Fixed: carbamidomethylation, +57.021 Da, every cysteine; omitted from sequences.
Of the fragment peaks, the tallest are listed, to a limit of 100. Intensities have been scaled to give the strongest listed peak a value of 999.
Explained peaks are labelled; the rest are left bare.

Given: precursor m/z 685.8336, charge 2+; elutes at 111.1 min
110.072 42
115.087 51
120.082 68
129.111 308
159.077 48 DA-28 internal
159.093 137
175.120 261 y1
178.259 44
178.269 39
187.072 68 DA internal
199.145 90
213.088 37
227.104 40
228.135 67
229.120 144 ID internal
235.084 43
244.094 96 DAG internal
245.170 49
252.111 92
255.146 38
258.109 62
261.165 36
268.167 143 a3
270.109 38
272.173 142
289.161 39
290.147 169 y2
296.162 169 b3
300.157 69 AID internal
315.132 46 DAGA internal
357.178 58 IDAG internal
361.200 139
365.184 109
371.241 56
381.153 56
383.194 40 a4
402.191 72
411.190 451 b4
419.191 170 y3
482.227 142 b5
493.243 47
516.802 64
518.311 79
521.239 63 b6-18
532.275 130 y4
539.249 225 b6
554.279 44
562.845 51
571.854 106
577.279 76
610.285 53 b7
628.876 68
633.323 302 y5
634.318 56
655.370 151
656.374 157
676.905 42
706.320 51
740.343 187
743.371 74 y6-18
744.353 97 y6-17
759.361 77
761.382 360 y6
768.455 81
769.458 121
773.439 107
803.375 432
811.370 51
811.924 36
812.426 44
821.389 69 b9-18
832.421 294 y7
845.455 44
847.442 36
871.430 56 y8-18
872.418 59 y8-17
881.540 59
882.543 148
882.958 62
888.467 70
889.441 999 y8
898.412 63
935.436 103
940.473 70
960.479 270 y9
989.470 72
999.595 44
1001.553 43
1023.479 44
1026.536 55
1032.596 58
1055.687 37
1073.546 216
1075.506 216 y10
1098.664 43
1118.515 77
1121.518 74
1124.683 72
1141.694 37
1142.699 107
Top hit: (pyro)-QAIDAGAQTLEDR 0.99
Modifications: cyclisation to pyroglutamate on the N-terminus
Precursor error: +3.8 ppm
Source protein: Hypothetical conserved protein (RHE_CH02340, Q2K7R6)
Residues: 1292-1304
Stretches of unproven order: Q1-I3
Probable co-eluting peptide: NHEVMPWDWR, charge 2, m/z 685.31; its peaks: b2 252.111, y2 361.200, b3 381.153, y5 759.361, y7 989.470, y8 1118.515

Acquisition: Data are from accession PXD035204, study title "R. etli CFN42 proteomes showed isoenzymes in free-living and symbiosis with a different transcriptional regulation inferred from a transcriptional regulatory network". The biological material was derived from Rhizobium etli CFN 42. Sample conditions: strain: CFN42; material: bacteroids from root nodules; setting: symbiosis with Phaseolus vulgaris; time: 18 days post-inoculation. Proteolysis: trypsin. MS2 spectra: HCD, acquired on LTQ.